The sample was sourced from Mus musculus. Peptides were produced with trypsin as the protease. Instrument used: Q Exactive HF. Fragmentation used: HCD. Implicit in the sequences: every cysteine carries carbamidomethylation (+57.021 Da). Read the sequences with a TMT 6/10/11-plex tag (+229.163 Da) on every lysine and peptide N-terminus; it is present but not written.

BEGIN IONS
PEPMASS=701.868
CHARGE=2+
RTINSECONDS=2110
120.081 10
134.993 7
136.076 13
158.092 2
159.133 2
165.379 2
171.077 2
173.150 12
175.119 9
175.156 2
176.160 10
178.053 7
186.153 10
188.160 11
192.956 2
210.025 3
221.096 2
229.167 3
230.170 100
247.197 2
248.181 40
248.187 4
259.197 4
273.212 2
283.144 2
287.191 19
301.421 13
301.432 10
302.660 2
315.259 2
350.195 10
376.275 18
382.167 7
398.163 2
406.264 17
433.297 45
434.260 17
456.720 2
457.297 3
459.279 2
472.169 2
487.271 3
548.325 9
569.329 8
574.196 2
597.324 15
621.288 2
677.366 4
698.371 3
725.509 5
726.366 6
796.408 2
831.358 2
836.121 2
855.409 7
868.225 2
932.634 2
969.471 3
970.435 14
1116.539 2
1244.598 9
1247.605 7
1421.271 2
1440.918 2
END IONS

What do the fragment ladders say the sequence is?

With m/z 701.868 and charge 2+, the precursor has a neutral mass of 1401.721 Da.

y series, read from the C-terminus, beginning at water plus a proton (19.018):
y1 376.275: +357.257 = K(+229.16)
y2 433.297: +57.022 = G
y3 548.325: +115.028 = D
y4 677.366: +129.041 = E
y6 969.471: +292.105 = possibly E + Y
y7 1116.539: +147.068 = F
Going from the last y ion to the whole peptide (MH+): 286.19 = G with the terminal +229.16

In the b series, reading runs from the N-terminus and begins at a proton (1.007):
b1 287.191: +286.184 = G with the terminal +229.16
b2 434.260: +147.069 = F
b3 597.324: +163.064 = Y
b4 726.366: +129.042 = E
b5 855.409: +129.043 = E
b6 970.435: +115.026 = D
MH+ less water exceeds the last b ion by 414.28, corresponding to possibly G + K(+229.16)

GFYEEDGK matches; calculated mass 1401.718 Da.

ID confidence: 0.99
Peak identities: 120.081 is F immonium | 136.076 is Y immonium | 230.170 is whole tag | 259.197 is a1 | 287.191 is b1 | 376.275 is y1 | 406.264 is a2 | 433.297 is y2 | 434.260 is b2 | 548.325 is y3 | 569.329 is a3 | 597.324 is b3 | 677.366 is y4 | 698.371 is a4 | 726.366 is b4 | 855.409 is b5 | 969.471 is y6 | 970.435 is b6 | 1116.539 is y7